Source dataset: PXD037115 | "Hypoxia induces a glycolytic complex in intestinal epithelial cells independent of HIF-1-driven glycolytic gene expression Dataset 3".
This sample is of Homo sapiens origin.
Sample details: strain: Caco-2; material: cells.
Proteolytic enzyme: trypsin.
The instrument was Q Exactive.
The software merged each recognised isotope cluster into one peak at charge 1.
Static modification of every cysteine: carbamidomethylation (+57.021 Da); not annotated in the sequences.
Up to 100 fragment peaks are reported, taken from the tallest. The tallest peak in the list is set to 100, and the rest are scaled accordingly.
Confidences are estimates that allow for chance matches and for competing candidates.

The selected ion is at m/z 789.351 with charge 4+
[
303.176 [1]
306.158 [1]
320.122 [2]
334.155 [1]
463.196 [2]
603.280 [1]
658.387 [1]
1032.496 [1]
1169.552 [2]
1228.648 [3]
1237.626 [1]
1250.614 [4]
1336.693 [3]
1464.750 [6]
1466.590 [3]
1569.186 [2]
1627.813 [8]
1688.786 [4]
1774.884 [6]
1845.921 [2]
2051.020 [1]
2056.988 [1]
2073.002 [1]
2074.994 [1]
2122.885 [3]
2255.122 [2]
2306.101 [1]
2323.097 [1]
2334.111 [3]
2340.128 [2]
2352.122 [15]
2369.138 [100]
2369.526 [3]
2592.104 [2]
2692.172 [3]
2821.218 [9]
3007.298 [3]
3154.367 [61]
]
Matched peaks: 658.39 y5+, 1032.50 y9+, 1169.55 y10+, 1688.79 y15+, 2692.17 y24+, 2821.22 y25+, 3007.30 y26+, 334.16 b2+, 463.20 b3+, 1466.59 b12+, 2122.89 b18+, 306.16 a2+, 3154.37 p+
Ranked matches:
- FWEVISDEHGIDPTGTYHGDSDLQLER + a potassium ion in place of a proton (+37.956 Da) (site open) (tentative)
Measured neutral mass: 3153.375 Da